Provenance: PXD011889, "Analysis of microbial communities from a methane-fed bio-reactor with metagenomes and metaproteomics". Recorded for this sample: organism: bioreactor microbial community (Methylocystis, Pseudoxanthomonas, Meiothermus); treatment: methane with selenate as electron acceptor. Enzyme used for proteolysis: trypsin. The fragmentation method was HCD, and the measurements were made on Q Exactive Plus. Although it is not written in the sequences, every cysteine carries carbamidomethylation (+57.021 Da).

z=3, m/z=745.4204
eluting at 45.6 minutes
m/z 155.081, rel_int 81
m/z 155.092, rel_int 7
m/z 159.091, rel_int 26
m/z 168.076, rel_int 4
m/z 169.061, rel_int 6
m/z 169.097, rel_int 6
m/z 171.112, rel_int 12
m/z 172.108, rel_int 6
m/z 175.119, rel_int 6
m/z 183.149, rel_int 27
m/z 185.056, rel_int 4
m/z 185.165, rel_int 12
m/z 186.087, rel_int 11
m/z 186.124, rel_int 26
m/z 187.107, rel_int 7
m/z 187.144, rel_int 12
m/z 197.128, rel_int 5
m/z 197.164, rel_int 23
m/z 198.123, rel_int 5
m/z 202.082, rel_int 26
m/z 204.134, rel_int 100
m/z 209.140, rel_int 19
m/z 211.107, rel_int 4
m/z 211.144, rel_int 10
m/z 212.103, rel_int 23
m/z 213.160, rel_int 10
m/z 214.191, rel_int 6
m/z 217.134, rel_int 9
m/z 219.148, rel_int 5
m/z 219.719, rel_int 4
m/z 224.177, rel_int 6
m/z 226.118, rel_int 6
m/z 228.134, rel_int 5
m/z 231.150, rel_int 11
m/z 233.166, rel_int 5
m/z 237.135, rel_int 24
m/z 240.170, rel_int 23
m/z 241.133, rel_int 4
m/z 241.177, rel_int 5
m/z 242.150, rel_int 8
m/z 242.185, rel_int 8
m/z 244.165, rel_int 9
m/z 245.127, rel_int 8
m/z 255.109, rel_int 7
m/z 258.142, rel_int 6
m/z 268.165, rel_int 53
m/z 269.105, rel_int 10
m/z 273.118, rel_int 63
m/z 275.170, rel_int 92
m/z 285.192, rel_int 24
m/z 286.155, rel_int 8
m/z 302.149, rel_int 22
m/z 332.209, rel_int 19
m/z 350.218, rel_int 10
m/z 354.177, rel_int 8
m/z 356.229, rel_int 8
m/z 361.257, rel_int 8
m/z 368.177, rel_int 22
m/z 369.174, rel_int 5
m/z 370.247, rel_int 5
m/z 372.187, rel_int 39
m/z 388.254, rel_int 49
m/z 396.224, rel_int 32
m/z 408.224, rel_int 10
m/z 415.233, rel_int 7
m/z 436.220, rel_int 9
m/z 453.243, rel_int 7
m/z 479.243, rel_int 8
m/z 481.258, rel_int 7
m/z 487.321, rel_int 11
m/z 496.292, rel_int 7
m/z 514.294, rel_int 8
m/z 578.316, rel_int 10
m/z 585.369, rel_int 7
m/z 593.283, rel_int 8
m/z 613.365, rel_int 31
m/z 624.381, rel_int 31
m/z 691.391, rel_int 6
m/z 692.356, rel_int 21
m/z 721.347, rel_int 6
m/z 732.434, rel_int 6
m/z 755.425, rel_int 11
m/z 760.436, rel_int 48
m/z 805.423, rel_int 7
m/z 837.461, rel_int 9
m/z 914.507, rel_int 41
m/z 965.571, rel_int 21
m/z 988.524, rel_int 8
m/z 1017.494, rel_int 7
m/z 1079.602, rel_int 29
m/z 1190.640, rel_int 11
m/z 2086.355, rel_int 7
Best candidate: KINSAVFPGLQGGPLMHVIAGK
Estimated probability: 99%
Alternative assignments: none in contention
Modifications: none; Mass error: -0.5 ppm; Intensity explained: 58%; Cleavages seen: 13 of 21; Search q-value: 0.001; Source protein: Serine hydroxymethyltransferase (glyA, A0A3G8M4P7); Neutral mass: 2233.239 Da
Interpreted peaks: 186.124 y2-H2O, 187.107 y2-NH3, 204.134 y2, 212.103 internal GGP, 214.191 a2, 224.177 b2-H2O, 242.150 internal IAG, 242.185 b2, 244.165 y5^2, 255.109 internal NSA-H2O, 258.142 y3-NH3, 268.165 internal PGL, 273.118 internal NSA, 275.170 y3, 302.149 internal FPG, 350.218 internal HVI, 356.229 b3, 368.177 internal MHV, 370.247 y4-H2O, 372.187 internal NSAV, 388.254 y4, 396.224 internal PGLQ, 415.233 internal AVFP, 453.243 internal PGLQG, 479.243 internal PLMH, 481.258 internal LMHV, 487.321 y5, 496.292 b5-H2O, 514.294 b5, 585.369 a6, 613.365 b6, 624.381 y6, 691.391 internal PLMHVI, 732.434 a7, 755.425 y7, 760.436 b7, 914.507 b9, 988.524 y20-NH3^2, 1079.602 y11, 1190.640 y12-NH3